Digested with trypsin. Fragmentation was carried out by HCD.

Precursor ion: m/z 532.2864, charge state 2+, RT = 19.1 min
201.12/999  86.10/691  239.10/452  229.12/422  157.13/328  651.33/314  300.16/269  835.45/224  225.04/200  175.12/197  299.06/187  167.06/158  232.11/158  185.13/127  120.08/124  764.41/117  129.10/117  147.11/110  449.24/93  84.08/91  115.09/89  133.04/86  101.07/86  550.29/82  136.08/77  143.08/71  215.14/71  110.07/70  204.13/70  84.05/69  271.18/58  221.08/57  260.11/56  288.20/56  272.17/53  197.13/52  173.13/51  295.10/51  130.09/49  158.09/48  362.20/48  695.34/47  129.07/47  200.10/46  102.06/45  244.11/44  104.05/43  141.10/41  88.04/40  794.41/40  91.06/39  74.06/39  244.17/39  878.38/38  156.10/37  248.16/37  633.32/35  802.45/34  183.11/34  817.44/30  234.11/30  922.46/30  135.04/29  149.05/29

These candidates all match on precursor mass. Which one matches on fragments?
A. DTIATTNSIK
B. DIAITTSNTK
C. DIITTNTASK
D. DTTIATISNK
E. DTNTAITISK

The peptide is DIAITTSNTK (B). Count the b and y ions that match: 1 for A, 10 for B, 3 for C, 1 for D and 1 for E.

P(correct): 0.99
Interpreted peaks: 74.06 [imm(T)], 84.08 [imm(K-17)], 86.10 [imm(L/I)], 88.04 [a1], 129.10 [y1-18], 130.09 [y1-17], 147.11 [y1], 157.13 [internal-IA-28], 185.13 [internal-IA], 197.13 [internal-IT-18], 201.12 [a2], 215.14 [internal-IT], 229.12 [b2], 248.16 [y2], 300.16 [b3], 362.20 [y3], 449.24 [y4], 550.29 [y5], 633.32 [y6-18], 651.33 [y6], 764.41 [y7], 817.44 [y8-18], 835.45 [y8]